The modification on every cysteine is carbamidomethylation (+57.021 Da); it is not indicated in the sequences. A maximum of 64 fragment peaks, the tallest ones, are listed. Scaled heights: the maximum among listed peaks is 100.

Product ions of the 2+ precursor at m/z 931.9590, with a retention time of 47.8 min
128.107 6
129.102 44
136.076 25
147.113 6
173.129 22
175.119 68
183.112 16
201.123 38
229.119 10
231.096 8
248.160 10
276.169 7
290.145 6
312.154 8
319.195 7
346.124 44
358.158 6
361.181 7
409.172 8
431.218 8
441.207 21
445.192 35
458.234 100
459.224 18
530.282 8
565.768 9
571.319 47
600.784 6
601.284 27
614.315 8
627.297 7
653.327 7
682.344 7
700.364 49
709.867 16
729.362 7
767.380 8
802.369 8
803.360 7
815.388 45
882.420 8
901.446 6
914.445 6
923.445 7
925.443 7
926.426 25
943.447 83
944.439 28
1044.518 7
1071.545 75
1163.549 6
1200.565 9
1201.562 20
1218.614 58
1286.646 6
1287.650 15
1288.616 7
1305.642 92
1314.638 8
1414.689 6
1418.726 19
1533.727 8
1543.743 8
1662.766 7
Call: VTEDLSFKQDELPADR, almost certain
Modified residues: none
Chemical formula: C80H127N21O30
Mass error: -1.2 ppm
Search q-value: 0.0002
Observed mass: 1861.903 Da
Order not shown by the fragments: none
Peak identities:
175.119 → y1 +R
290.145 → y2 +D
361.181 → y3 +A
458.234 → y4 +P
571.319 → y5 +L
700.364 → y6 +E
815.388 → y7 +D
943.447 → y8 +Q
1071.545 → y9 +K
1218.614 → y10 +F
1305.642 → y11 +S
653.327 → y11(2+)
1418.726 → y12 +L
709.867 → y12(2+)
767.380 → y13(2+) +D
882.420 → y15(2+) +TE
201.123 → b2 +VT
445.192 → b4 +ED
1163.549 → b10
441.207 → y4-NH3
682.344 → y6-H2O
925.443 → y8-H2O
926.426 → y8-NH3
1288.616 → y11-NH3
183.112 → b2-H2O
312.154 → b3-H2O
627.297 → b6-H2O
173.129 → a2
923.445 → p-NH3(2+)
229.119 → DL internal
231.096 → TE internal
276.169 → FK internal
346.124 → TED internal
358.158 → EDL internal

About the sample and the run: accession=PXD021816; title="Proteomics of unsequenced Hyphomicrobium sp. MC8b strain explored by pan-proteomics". organism=Hyphomicrobium sp. MC8b. Sample conditions: strain: MC8b; material: cells; medium: mineral minimal medium; time: exponential phase; genome: PRJEB40967. Digestion of the proteins employed trypsin. Analysis was carried out on Q Exactive HF.